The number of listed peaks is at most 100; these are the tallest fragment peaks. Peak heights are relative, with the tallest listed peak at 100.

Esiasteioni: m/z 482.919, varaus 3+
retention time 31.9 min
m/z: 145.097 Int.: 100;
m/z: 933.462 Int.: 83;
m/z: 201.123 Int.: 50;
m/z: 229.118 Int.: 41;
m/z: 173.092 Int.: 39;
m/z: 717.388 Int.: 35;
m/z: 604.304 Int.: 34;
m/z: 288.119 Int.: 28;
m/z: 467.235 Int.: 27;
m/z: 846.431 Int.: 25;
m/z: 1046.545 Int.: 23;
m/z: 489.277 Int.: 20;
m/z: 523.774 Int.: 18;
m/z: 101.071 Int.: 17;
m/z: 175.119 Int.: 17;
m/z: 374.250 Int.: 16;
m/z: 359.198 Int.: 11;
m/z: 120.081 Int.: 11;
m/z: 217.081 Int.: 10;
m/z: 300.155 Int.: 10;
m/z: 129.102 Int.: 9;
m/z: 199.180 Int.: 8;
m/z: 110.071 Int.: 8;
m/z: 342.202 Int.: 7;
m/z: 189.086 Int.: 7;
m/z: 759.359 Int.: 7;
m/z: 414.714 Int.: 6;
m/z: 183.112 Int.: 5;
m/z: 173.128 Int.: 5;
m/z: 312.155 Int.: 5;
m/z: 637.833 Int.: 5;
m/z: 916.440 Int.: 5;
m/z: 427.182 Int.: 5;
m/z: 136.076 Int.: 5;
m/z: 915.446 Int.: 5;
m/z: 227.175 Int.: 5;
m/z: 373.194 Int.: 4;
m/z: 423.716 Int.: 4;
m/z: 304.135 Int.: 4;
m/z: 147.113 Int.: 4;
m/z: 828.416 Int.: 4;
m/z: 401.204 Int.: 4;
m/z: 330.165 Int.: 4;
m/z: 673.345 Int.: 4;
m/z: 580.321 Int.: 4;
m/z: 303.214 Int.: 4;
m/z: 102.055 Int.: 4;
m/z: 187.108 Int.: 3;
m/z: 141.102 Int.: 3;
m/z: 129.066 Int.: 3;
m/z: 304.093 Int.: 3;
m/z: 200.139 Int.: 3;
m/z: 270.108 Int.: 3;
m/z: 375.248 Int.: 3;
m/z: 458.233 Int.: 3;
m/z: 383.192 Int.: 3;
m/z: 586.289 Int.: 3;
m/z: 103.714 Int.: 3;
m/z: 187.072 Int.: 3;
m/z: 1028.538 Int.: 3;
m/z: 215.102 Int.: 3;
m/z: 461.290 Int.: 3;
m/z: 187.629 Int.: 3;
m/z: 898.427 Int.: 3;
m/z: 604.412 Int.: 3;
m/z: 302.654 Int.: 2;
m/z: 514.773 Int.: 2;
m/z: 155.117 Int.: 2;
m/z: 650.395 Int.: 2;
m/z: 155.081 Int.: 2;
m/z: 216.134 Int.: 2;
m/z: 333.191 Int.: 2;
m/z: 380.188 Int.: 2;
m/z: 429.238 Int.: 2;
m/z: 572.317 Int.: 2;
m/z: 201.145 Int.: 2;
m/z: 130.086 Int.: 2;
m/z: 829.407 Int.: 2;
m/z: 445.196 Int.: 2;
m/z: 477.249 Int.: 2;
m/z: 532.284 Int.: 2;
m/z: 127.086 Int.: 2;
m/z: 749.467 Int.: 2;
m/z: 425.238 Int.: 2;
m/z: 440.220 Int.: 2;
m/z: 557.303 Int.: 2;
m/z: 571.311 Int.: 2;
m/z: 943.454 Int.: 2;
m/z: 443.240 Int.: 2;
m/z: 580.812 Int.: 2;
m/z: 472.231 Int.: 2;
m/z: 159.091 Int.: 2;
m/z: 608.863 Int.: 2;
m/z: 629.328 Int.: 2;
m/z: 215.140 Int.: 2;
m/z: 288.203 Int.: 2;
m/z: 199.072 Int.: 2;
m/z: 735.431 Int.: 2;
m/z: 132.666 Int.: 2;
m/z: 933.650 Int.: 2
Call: TADLLSELDDAKR [secure, 99%]
Modified residues: none
Chemical formula: C60H103N17O24
Theoretical neutral mass: 1445.7362 Da
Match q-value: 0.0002
Protein match: Uncharacterized protein (pdam_00001018, A0A3M6T619)
Residues: 2465-2477
Order not fixed by the main ion series: none
Identified fragments:
y_1: 175.119
y_2: 303.214
y_3: 374.250
y_3++: 187.629
y_4: 489.277
y_5: 604.304
y_5++: 302.654
y_6: 717.388
y_6++: 359.198
y_7: 846.431
y_7++: 423.716
y_8: 933.462
y_8++: 467.235
y_9: 1046.545
y_9++: 523.774
y_10++: 580.321
y_11++: 637.833
y_12++: 673.345
b_2: 173.092
b_3: 288.119
b_4: 401.204
y_5-H2O: 586.289
y_7-H2O: 828.416
y_7-NH3: 829.407
y_7-H2O++: 414.714
y_8-H2O: 915.446
y_8-NH3: 916.440
y_8-H2O++: 458.233
y_9-H2O: 1028.538
y_9-H2O++: 514.773
y_10-H2O++: 571.311
b_2-H2O: 155.081
b_3-H2O: 270.108
b_4-H2O: 383.192
a_2: 145.097
int(LS-CO): 173.128
int(LS-H2O): 183.112
int(AD): 187.072
int(SE-CO): 189.086
int(SE-H2O): 199.072
int(LL-CO): 199.180
int(AK): 200.139
int(LS): 201.123
int(SE): 217.081
int(LL): 227.175
int(DL): 229.118
int(ADL): 300.155
int(LSE-H2O): 312.155
int(LSE): 330.165
int(DLL): 342.202
int(SELD): 445.196
imm. E: 102.055

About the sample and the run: Biological source: Pocillopora acuta. Conditions of this sample: material: whole larvae (pool of 10); time: stage 4 settler. The digestion used trypsin. Spectra were recorded on Q Exactive HF using HCD fragmentation.